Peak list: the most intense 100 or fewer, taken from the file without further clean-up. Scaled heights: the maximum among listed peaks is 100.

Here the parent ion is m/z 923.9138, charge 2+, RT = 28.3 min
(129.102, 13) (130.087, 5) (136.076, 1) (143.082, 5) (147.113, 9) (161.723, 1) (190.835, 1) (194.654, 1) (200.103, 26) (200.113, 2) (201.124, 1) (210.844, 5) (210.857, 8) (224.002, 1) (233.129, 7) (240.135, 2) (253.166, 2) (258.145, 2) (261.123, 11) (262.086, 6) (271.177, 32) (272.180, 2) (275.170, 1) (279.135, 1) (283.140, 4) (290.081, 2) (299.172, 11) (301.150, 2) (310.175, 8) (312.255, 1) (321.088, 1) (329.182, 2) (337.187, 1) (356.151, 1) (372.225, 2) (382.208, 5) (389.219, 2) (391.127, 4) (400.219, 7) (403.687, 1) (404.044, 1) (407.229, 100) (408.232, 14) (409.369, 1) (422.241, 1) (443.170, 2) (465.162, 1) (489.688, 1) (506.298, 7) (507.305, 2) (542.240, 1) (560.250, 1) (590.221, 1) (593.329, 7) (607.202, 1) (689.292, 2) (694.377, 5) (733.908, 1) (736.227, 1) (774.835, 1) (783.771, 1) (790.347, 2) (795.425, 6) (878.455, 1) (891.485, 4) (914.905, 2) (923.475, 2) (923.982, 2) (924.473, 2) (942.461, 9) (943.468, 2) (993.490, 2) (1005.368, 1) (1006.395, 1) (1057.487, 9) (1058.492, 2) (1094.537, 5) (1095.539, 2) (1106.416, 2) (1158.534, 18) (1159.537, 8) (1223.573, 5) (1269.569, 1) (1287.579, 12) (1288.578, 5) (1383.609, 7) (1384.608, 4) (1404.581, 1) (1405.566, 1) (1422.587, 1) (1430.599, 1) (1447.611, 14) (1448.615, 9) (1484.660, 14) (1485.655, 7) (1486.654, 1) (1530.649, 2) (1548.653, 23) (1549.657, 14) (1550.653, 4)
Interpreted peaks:
y1 147.113
y2 310.175
y3 407.229
y4 506.298
y5 593.329
y6 694.377
y7 795.425
y8 942.461
y9 1057.487
y10 1158.534
y11 1287.579
y12 1447.611
y13 1548.653
y13^2 774.835
b2 143.082
b3 200.103
b4 299.172
b5 400.219
b6 560.250
b7 689.292
b8 790.347
y1-H2O 129.102
y1-NH3 130.087
y3-H2O 389.219
y9-CH4SO 993.490
y10-CH4SO 1094.537
y11-CH4SO 1223.573
y11-H2O 1269.569
y12-CH4SO 1383.609
y13-CH4SO 1484.660
y13-H2O 1530.649
b5-H2O 382.208
b6-H2O 542.240
b14-H2O 1422.587
a4 271.177
a5 372.225
p-H2O^2 914.905
int(VT) 201.124
int(PY-CO) 233.129
int(GVT-H2O) 240.135
int(GVT) 258.145
int(PY) 261.123
int(TC(+57.02)) 262.086
int(C(+57.02)E) 290.081
int(AGVT) 329.182
int(TC(+57.02)E) 391.127
int(TDM(+15.99)T) 465.162
imm Y 136.076
a4 13C 272.180
y3 13C 408.232
y4 13C 507.305
y8 13C 943.468
y9 13C 1058.492
y10-CH4SO 13C 1095.539
y10 13C 1159.537
y11 13C 1288.578
y12-CH4SO 13C 1384.608
y12 13C 1448.615
y13-CH4SO 13C 1485.655
y13-CH4SO 13C2 1486.654
y13 13C 1549.657
y13 13C2 1550.653
Ranked matches:
* AAGVTC(+57.02)ETDM(+15.99)TTSVPYK | firm
Modifications: carbamidomethylation on C6 and oxidation on M10; Monoisotopic mass: 1845.8125 Da; Mass error: +0.3 ppm; Share of listed intensity explained: 88%; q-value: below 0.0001; Neutral mass: 1845.813 Da; Residues whose order the peaks leave open: none

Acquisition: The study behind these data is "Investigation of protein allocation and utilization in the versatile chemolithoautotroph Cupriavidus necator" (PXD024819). Sample organism: Cupriavidus necator H16. The sample: strain: H16 (DSM 428); genome: GCA_000009285.2; material: whole cells; setting: chemostat steady state; medium: minimal medium, ammonium limitation (fructose carbon source); dilution rate: 0.25 per hour. The enzyme used for digestion was trypsin. The mass spectrometer used was Q Exactive HF, with HCD as the fragmentation method.